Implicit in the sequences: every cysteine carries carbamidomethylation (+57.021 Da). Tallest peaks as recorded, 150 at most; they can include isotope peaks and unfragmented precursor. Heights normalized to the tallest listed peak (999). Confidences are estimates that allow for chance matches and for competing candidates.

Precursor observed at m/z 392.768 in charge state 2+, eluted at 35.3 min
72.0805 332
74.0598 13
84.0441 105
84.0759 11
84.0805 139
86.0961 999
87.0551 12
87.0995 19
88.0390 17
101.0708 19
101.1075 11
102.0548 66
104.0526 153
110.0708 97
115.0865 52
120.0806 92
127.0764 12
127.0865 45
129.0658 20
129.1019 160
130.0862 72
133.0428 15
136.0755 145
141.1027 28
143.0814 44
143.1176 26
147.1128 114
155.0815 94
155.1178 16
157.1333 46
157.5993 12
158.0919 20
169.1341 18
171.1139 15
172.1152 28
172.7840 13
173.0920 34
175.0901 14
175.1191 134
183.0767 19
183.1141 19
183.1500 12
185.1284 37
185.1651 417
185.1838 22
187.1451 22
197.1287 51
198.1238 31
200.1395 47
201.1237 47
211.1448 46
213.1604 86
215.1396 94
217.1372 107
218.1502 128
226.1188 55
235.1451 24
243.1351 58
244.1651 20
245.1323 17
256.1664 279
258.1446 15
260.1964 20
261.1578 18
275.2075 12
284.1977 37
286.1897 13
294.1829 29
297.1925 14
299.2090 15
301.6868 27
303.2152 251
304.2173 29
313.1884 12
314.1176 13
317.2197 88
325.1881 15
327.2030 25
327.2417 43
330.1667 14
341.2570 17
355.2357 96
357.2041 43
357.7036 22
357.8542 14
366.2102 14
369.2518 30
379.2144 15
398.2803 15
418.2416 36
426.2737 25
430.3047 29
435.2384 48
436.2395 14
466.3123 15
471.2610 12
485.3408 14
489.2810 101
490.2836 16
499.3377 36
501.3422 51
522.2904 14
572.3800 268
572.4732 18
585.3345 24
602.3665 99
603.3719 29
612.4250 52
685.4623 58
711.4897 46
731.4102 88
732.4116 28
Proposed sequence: VIAALVAK
Confidence in the match: near certain
Modified residues: none | Cleavages seen: 7 of 7 | Protein match: RNA helicase (TGME49_259220, S8GLJ5) | Residues: 766-773 | Measured neutral mass: 783.521 Da
Peaks accounted for:
ion	m/z
imm(L/I)	86.10
a2	185.17
imm(V)	72.08
int. IAA	256.17
y6	572.38
y1-H2O	129.10
imm(K-NH3)	84.08
y2	218.15
y1	147.11
b4	355.24
y3	317.22
b2	213.16
y1-NH3	130.09
y7	685.46
int. AA-CO	115.09
y5	501.34
y2-H2O	200.14
y2-NH3	201.12
int. IA-CO	157.13
int. AA	143.08
a4	327.24
b3	284.20
int. IA	185.13
int. IAAL	369.25
y4	430.30
int. VA-CO	143.12
imm(L/I) iso1	87.10
y3-H2O	299.21
int. VA	171.11
imm(K)	101.11

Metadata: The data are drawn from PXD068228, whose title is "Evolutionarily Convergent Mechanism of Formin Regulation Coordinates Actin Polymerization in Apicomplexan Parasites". Material from Toxoplasma gondii ME49 was analysed. The sample: strain: ME49; extract: in-gel tryptic digest. Protease used: trypsin. Data were collected on Orbitrap Eclipse.